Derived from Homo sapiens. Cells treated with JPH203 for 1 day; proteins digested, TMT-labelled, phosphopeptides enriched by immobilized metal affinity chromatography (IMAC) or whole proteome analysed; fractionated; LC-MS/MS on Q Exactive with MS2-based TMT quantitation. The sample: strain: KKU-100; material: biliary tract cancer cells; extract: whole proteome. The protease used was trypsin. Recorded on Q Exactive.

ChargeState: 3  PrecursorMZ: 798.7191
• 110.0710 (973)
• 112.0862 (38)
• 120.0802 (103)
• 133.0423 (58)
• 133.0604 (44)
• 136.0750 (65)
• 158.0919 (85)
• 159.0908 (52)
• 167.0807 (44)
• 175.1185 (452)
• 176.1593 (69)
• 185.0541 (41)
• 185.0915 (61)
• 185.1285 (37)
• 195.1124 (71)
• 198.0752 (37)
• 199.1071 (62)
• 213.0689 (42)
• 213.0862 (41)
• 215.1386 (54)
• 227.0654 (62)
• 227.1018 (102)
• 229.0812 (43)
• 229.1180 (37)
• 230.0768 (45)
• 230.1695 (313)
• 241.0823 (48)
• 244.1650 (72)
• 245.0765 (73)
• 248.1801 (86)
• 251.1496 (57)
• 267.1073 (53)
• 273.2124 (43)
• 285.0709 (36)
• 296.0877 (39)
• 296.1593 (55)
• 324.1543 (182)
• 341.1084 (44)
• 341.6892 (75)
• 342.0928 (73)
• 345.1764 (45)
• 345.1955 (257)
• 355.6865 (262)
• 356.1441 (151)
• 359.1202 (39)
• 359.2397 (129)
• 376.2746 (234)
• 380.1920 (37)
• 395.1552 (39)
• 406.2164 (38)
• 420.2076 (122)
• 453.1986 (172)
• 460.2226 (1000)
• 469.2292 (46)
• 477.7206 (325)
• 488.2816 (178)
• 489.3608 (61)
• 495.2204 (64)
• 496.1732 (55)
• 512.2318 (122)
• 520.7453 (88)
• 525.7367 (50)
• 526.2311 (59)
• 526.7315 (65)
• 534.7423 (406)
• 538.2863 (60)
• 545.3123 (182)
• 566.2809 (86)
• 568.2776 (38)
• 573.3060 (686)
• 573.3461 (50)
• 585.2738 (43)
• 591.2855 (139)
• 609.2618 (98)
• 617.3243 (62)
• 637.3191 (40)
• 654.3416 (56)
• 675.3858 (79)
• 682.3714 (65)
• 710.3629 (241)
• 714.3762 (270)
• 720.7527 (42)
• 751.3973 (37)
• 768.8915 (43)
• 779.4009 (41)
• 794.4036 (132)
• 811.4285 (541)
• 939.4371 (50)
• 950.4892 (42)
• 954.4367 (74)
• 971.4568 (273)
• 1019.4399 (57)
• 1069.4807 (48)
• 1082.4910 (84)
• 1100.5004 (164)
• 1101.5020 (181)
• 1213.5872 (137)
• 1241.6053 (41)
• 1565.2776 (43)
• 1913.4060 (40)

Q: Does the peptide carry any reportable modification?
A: Yes, report a TMT 6/10/11-plex tag on the N-terminus, deamidation on N1 and carbamidomethylation on C11.

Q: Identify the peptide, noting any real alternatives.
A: [TMT6plex]-N[Deamidated]DIHEDNLLEC[Carbamidomethyl]PPEELAR
Confidence: 0.99

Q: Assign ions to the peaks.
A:
mz,ion
110.0710,Imm-H
112.0862,Imm-R-NH3
133.0423,Imm-C(cam)
158.0919,y1-NH3
175.1185,y1
185.1285,internal-LA
195.1124,internal-PP
199.1071,internal-PE-CO
227.0654,internal-ED-H2O
227.1018,internal-PE
229.1180,internal-DI
230.0768,internal-DN
230.1695,intact tag
245.0765,internal-ED
251.1496,internal-IH
267.1073,internal-HE
324.1543,internal-PPE
341.1084,internal-EDN-H2O
345.1955,b1
355.6865,b4 2+
356.1441,internal-PEE
359.1202,internal-EDN
359.2397,y3
380.1920,internal-IHE
406.2164,y7 2+
420.2076,b5 2+
453.1986,internal-PPEE
460.2226,b2
469.2292,internal-PEEL
477.7206,b6 2+
488.2816,y4
495.2204,internal-DIHE
525.7367,b7-H2O 2+
526.2311,b7-NH3 2+
526.7315,b7-NH3 2+ iso1
534.7423,b7 2+
545.3123,a3
566.2809,internal-PPEEL
573.3060,b3
591.2855,b8 2+
617.3243,y5
637.3191,internal-PPEELA
682.3714,a4
710.3629,b4
714.3762,y6
794.4036,y7-NH3
811.4285,y7
954.4367,b6
971.4568,y8
1082.4910,y9-H2O
1100.5004,y9
1101.5020,b17-H2O 2+
1213.5872,y10

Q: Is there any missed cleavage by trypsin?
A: Zero missed sites.

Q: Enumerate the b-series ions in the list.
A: b1, b2, b3, b4, b5, b6, b7 and b8.

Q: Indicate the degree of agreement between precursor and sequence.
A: The computed m/z is 798.7197; the error is therefore -0.7 ppm.